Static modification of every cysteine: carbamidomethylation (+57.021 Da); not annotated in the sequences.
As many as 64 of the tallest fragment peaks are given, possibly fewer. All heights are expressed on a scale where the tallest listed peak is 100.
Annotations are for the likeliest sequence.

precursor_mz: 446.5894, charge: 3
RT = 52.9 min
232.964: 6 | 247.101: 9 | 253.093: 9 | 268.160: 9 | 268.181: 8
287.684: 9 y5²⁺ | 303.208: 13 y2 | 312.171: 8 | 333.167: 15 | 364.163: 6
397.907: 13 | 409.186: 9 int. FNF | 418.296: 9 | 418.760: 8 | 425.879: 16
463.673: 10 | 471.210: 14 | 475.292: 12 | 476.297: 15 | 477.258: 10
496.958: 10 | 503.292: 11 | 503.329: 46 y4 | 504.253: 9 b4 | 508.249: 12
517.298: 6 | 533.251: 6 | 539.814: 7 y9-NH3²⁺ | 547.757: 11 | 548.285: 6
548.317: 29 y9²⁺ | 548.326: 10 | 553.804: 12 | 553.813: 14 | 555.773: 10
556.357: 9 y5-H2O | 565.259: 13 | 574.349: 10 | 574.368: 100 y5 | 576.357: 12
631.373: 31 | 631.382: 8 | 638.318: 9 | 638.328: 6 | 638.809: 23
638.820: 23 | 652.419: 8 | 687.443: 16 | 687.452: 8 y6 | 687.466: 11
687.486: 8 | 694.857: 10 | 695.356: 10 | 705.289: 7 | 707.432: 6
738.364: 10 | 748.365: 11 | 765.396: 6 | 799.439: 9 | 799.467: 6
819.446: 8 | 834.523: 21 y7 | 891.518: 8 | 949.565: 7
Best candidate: ELFNFIASIRK (0.99)
Mods: none; Elemental formula: C63H100N16O16; Monoisotopic mass: 1336.7503 Da; Mass error: -2.9 ppm; Intensity explained: 31%; Order not shown by the fragments: E1-L2, F3-N4, S8-I9, R10-K11

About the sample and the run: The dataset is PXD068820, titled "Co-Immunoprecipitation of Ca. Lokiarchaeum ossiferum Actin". This sample is of Candidatus Lokiarchaeum ossiferum origin. The study asks which proteins interact with the archaeal actin homologue (Lokiactin) in the Asgard archaeon Candidatus Lokiarchaeum ossiferum, as part of work on actin-dependent protrusion dynamics and crawling motility. Formaldehyde-crosslinked enrichment cultures were lysed, and Lokiactin complexes were immunoprecipitated with an anti-Lokiactin antibody, with IgG beads as the negative control, in replicate pull-downs. Sample conditions: material: formaldehyde-crosslinked cell lysate; treatment: IgG beads (control); extract: immunoprecipitation, on-bead digest. Proteins were proteolysed with trypsin. Acquisition instrument: timsTOF HT.